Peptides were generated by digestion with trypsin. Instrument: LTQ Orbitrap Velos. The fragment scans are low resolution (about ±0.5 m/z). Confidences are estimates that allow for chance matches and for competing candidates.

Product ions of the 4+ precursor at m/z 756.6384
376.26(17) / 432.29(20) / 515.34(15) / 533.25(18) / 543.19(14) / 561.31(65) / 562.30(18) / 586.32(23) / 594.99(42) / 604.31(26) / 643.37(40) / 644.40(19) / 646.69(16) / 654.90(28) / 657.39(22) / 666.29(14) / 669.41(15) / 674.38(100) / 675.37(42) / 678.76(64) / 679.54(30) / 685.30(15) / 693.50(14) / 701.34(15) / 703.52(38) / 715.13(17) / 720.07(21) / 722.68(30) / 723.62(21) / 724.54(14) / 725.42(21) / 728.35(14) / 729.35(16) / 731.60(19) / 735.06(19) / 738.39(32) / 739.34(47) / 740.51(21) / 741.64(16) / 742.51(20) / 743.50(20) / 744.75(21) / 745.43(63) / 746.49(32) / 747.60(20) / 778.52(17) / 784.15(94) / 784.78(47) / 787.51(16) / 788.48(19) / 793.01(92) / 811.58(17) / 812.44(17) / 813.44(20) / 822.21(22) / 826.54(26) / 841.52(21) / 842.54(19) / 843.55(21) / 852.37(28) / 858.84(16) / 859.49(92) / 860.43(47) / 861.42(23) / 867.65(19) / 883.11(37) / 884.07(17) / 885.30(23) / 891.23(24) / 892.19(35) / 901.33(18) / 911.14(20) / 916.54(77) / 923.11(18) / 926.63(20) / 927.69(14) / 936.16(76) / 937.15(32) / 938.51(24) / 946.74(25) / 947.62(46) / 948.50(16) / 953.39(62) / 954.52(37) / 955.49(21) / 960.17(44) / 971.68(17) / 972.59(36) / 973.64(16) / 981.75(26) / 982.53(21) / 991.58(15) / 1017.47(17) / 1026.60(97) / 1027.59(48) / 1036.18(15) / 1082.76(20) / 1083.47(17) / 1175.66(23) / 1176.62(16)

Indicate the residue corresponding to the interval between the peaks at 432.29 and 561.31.
The peaks are 129.02 apart, matching glutamate (E) with residue mass 129.04.

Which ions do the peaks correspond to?
432.29	y4
561.31	y5
562.30	y5+i
657.39	y6-NH3
674.38	y6
675.37	y6+i
722.68	y14²⁺ or b21³⁺
745.43	y7
746.49	y7+i
784.15	b23³⁺
826.54	b16²⁺
859.49	y8
860.43	y8+i
883.11	b17²⁺
947.62	b18²⁺
953.39	b9
954.52	b9+i
972.59	y9
973.64	y9+i
1026.60	b20²⁺
1036.18	y20²⁺
1175.66	b23²⁺

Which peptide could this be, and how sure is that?
[Gln->pyro-Glu]-QVEEAGDKLPADDKTAIESALNALETALK
Match confidence: 99%
Close rivals: none found

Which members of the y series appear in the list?
y4, y5, y6, y7, y8, y9 and y20.

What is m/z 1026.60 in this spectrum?
That peak, m/z 1026.60, is b20²⁺: the first 20 residues (QVEEAGDKLPADDKTAIESA), charge 2+.